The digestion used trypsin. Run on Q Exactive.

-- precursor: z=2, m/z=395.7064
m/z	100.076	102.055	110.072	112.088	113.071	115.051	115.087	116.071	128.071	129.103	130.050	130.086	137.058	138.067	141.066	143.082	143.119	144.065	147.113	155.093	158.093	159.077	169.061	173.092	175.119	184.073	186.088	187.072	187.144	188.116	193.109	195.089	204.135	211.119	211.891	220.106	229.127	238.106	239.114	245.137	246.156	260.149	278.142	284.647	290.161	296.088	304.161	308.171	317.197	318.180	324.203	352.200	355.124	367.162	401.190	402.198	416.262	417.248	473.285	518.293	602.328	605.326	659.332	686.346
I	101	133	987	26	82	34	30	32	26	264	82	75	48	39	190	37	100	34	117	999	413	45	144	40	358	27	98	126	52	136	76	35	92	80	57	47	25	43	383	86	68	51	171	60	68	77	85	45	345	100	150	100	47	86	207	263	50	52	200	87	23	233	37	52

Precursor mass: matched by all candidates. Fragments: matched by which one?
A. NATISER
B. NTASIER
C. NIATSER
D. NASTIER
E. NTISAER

Option D. Match counts for b and y ions: 4 for A, 3 for B, 2 for C, 6 for D and 2 for E.

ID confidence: 98%
Fragment matches:
175.119  y1
304.161  y2
417.248  y3
518.293  y4
605.326  y5
186.088  b2
659.332  y6-NH3
169.061  b2-NH3
158.093  a2
102.055  imm E
112.088  imm R-NH3